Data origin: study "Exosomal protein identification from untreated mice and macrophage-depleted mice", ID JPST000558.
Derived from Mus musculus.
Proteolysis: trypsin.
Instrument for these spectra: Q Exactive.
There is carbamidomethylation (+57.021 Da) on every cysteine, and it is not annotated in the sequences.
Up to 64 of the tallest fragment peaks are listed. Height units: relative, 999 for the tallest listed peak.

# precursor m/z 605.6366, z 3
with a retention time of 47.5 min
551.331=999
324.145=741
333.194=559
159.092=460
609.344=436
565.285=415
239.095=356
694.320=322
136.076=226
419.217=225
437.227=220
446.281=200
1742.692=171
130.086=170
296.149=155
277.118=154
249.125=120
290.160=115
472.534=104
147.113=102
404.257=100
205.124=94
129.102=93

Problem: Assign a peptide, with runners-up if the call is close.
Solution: HWLQENANNVYLWK - 99%

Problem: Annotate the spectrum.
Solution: [(129.102, "y1-18"), (130.086, "y1-17"), (136.076, "imm Y"), (147.113, "y1"), (159.092, "imm W"), (296.149, "a2"), (324.145, "b2"), (333.194, "y2"), (419.217, "b3-18"), (437.227, "b3"), (446.281, "y3"), (565.285, "b4"), (609.344, "y4"), (694.320, "b5")]

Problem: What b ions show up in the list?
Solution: b2, b3, b4 and b5.

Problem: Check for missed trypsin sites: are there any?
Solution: Zero missed sites.

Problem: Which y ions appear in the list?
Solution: y1, y2, y3 and y4.